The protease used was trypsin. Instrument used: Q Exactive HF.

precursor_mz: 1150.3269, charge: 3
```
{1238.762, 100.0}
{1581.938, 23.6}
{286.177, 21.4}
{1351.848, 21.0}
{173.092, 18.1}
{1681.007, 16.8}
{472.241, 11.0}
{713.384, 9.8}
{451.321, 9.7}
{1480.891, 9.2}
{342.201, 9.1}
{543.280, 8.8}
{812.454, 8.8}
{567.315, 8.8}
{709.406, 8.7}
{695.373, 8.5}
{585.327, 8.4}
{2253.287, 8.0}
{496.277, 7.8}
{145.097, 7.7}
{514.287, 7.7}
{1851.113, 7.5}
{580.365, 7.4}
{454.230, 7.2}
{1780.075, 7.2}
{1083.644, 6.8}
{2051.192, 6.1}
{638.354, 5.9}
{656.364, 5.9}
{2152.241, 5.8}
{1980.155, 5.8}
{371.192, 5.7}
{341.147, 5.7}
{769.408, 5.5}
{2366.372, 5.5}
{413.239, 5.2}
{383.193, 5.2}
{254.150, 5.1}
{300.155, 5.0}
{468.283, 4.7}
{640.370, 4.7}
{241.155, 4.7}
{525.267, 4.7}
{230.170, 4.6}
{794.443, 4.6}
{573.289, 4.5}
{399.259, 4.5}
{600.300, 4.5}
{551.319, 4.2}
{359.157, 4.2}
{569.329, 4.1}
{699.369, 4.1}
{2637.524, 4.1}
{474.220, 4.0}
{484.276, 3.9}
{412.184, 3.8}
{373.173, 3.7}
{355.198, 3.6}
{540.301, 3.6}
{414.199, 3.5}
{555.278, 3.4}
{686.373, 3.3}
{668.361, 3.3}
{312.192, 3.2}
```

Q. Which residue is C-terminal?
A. K (lysine).

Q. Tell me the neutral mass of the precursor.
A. A neutral mass of 3447.959 Da follows from (m/z − 1.00728) × 3.

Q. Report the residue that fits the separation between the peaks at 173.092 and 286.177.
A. Difference 113.085, in line with leucine or isoleucine (L/I) (residue mass 113.084).

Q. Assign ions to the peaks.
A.
145.097 → a(2)
173.092 → b(2)
286.177 → b(3)
300.155 → internal LDA
342.201 → internal LLD
371.192 → internal LDAA
373.173 → internal TAEA
399.259 → b(4)
413.239 → internal ALLD
451.321 → y(1)
496.277 → b(5)-H2O
514.287 → b(5)
567.315 → b(6)-H2O
580.365 → y(2)
585.327 → b(6)
638.354 → b(7)-H2O
656.364 → b(7)
695.373 → b(8)-H2O
709.406 → y(3)
713.384 → b(8)
794.443 → b(9)-H2O
812.454 → b(9)
1238.762 → y(5)
1351.848 → y(6)
1480.891 → y(7)
1581.938 → y(8)
1681.007 → y(9)
1780.075 → y(10)
1851.113 → y(11)
1980.155 → y(12)
2051.192 → y(13)
2152.241 → y(14)
2253.287 → y(15)
2366.372 → y(16)
2637.524 → y(19)

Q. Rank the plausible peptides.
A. TALLDAAGVASLLTTAEAVVTEIPK[TMTpro]EEK[TMTpro] (prob. 99%)